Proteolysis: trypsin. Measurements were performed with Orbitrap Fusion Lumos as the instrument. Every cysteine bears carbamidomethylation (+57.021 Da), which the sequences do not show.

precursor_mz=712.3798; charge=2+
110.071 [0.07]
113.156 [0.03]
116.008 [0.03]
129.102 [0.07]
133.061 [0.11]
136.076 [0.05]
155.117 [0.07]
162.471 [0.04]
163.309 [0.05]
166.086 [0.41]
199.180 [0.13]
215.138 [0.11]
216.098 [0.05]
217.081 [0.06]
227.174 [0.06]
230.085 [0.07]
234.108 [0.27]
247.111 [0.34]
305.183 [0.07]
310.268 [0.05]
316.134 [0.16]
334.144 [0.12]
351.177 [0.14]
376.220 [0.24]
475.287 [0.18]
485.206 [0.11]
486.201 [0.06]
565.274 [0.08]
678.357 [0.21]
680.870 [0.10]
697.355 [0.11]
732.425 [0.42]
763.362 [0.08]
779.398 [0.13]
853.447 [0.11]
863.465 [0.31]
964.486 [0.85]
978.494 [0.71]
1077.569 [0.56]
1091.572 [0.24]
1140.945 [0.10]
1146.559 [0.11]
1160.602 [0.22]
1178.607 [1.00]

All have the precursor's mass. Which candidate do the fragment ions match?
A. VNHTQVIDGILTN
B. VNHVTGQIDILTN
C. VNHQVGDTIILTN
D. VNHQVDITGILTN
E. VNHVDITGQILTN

Answer E: VNHVDITGQILTN. Matched ions (b and y): 5 for A, 5 for B, 5 for C, 5 for D and 8 for E.

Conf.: 99%
Fragment assignments:
mz,ion
964.486,b9
1077.569,b10
234.108,y2
678.357,b6
351.177,b3
779.398,b7
133.061,y1
565.274,b5
110.071,immonium H
217.081,y2-NH3
216.098,y2-H2O